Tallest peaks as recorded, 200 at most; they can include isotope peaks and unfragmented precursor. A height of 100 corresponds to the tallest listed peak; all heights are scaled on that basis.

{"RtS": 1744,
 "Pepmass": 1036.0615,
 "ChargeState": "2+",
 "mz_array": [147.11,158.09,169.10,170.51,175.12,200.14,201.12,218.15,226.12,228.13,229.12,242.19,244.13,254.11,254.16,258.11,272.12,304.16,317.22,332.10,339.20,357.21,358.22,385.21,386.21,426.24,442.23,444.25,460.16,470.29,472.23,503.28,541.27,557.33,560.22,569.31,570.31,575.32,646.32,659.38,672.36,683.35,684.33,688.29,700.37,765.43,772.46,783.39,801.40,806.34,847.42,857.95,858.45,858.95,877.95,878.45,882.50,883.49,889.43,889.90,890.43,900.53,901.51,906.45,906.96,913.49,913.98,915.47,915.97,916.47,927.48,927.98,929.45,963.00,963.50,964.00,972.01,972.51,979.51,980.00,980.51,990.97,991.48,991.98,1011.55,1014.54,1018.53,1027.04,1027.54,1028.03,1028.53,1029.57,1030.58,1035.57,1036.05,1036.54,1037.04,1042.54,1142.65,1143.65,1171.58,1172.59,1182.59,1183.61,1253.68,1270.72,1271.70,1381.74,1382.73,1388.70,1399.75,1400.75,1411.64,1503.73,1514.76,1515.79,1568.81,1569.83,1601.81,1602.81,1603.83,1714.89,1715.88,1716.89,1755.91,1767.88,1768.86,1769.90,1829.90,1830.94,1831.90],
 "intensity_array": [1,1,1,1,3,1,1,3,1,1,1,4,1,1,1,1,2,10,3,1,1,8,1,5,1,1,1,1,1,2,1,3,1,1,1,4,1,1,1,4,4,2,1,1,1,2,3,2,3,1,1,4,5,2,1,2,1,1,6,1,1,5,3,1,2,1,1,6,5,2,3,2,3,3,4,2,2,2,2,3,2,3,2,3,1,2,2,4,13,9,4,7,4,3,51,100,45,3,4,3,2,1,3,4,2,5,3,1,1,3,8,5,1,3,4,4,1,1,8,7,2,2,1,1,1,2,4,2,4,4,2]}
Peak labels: 147.11 is y(1), 218.15 is y(2), 317.22 is y(3), 503.28 is y(5), 659.38 is y(6), 772.46 is y(7), 900.53 is y(8), 1029.57 is y(9), 1142.65 is y(10), 1270.72 is y(11), 1399.75 is y(12), 700.37 is y(12)²⁺, 1514.76 is y(13), 1601.81 is y(14), 1714.89 is y(15), 857.95 is y(15)²⁺, 1829.90 is y(16), 915.47 is y(16)²⁺, 979.51 is y(17)²⁺, 242.19 is b(2), 357.21 is b(3), 470.29 is b(4), 557.33 is b(5), 672.36 is b(6), 801.40 is b(7), 929.45 is b(8), 1042.54 is b(9), 1171.58 is b(10), 1568.81 is b(13), 877.95 is b(15)²⁺, 927.48 is b(16)²⁺, 963.00 is b(17)²⁺, 200.14 is y(2)-H2O, 201.12 is y(2)-NH3, 882.50 is y(8)-H2O, 883.49 is y(8)-NH3, 1011.55 is y(9)-H2O, 1253.68 is y(11)-NH3, 1381.74 is y(12)-H2O, 1382.73 is y(12)-NH3, 906.45 is y(16)-H2O²⁺, 906.96 is y(16)-NH3²⁺, 339.20 is b(3)-H2O, 783.39 is b(7)-H2O, 1014.54 is a(9), 1027.04 is precursor-H2O²⁺, 1027.54 is precursor-NH3²⁺, 1036.05 is precursor²⁺, 229.12 is DL internal, 244.13 is KD internal, 258.11 is EQ internal, 444.25 is KDLS internal, 358.22 is b(3) 13C, 858.45 is y(15)²⁺ 13C, 858.95 is y(15)²⁺ 13C2, 915.97 is y(16)²⁺ 13C, 916.47 is y(16)²⁺ 13C2, 927.98 is b(16)²⁺ 13C, 963.50 is b(17)²⁺ 13C, 964.00 is b(17)²⁺ 13C2, 1030.58 is y(9) 13C, 1143.65 is y(10) 13C, 1172.59 is b(10) 13C, 1400.75 is y(12) 13C, 1602.81 is y(14) 13C, 1603.83 is y(14) 13C2, 1715.88 is y(15) 13C, 1716.89 is y(15) 13C2
Plausible peptides:
- IKDLSDEQIEQLRGEVAK: 0.90
PTMs: none | Formula: C88H151N25O32 | Matched intensity: 47% | Neutral mass: 2070.108 Da

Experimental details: Digested with trypsin. Instrument | Q Exactive.